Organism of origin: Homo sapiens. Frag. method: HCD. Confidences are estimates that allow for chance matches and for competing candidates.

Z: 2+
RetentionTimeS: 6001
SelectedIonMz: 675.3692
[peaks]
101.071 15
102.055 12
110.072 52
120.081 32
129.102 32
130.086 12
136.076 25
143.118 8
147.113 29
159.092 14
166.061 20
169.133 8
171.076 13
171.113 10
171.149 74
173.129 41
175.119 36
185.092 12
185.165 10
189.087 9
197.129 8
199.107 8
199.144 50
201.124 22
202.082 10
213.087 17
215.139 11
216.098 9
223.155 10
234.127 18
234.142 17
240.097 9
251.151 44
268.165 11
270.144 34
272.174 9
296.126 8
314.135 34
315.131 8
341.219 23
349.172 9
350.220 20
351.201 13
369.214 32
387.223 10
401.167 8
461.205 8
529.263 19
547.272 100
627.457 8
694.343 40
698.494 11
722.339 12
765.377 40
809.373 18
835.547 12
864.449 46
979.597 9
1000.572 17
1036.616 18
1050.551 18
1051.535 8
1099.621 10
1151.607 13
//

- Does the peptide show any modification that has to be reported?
  Negative.

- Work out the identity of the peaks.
  147.113 y1 +K
234.142 y2 +S
349.172 y3 +D
547.272 y5 +PT
694.343 y6 +F
765.377 y7 +A
864.449 y8 +V
1050.551 y10 +SV
1151.607 y11 +T
199.144 b2 +VV
387.223 b4 +TS
129.102 y1-H2O
130.086 y1-NH3
529.263 y5-H2O
369.214 b4-H2O
171.149 a2
143.118 int(VA-CO)
171.076 int(TS-H2O)
171.113 int(VA)
173.129 int(VT-CO)
189.087 int(TS)
199.107 int(PT)
201.124 int(VT)
296.126 int(PTD-H2O)
314.135 int(PTD)
401.167 int(PTDS)
461.205 int(FPTD)
120.081 F immonium

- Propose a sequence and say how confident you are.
    VVTSVVAFPTDSK	0.99

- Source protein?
  Suppressor of tumorigenicity 14 protein (ST14, Q9Y5Y6), residues 192 to 204.

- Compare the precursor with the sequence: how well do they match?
  Calculation gives m/z 675.3692, hence an error of 0.0 ppm.

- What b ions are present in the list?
  b2 and b4.

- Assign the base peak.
  Assignment for m/z 547.272: y5, i.e. the last 5 residues (PTDSK), charge 1+.